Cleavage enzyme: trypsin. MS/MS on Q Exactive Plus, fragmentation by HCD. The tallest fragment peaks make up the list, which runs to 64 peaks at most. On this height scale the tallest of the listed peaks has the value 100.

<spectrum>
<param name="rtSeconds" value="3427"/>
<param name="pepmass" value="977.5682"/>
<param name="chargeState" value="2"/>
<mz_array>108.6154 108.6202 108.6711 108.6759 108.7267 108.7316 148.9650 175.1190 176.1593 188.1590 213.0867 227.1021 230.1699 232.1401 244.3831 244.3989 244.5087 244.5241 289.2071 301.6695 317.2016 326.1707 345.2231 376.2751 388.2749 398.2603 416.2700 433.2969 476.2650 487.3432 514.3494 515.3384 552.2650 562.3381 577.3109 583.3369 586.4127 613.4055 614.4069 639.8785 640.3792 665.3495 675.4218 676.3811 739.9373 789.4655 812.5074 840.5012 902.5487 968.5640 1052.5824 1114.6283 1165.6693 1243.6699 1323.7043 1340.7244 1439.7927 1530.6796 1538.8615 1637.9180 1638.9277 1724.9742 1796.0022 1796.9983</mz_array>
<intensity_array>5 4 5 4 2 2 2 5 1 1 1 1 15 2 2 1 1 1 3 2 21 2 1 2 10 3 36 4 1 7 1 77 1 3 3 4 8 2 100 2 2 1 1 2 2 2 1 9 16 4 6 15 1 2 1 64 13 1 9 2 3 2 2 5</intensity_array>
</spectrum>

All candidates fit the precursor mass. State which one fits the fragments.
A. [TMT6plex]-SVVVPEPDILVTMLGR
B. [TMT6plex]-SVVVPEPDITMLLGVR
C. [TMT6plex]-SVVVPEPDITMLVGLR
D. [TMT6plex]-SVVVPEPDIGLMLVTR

Answer: A
How many b and y ions does each candidate match? 21 for A, 16 for B, 17 for C and 16 for D.

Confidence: near certain, 99%
Explained peaks:
* 175.1190 = y1
* 232.1401 = y2
* 345.2231 = y3
* 476.2650 = y4
* 577.3109 = y5
* 676.3811 = y6
* 789.4655 = y7
* 902.5487 = y8
* 1114.6283 = y10
* 1243.6699 = y11
* 1340.7244 = y12
* 1439.7927 = y13
* 1538.8615 = y14
* 1637.9180 = y15
* 317.2016 = b1
* 416.2700 = b2
* 515.3384 = b3
* 614.4069 = b4
* 840.5012 = b6
* 1052.5824 = b8
* 1165.6693 = b9
* 1323.7043 = y12-NH3
* 398.2603 = b2-H2O
* 289.2071 = a1
* 388.2749 = a2
* 487.3432 = a3
* 586.4127 = a4
* 812.5074 = a6
* 968.5640 = precursor-H2O++
* 213.0867 = int(PD)
* 227.1021 = int(PE)
* 326.1707 = int(VPE)
* 552.2650 = int(PEPDI)
* 665.3495 = int(PEPDIL)
* 230.1699 = cleaved tag
* 1638.9277 = y15 iso1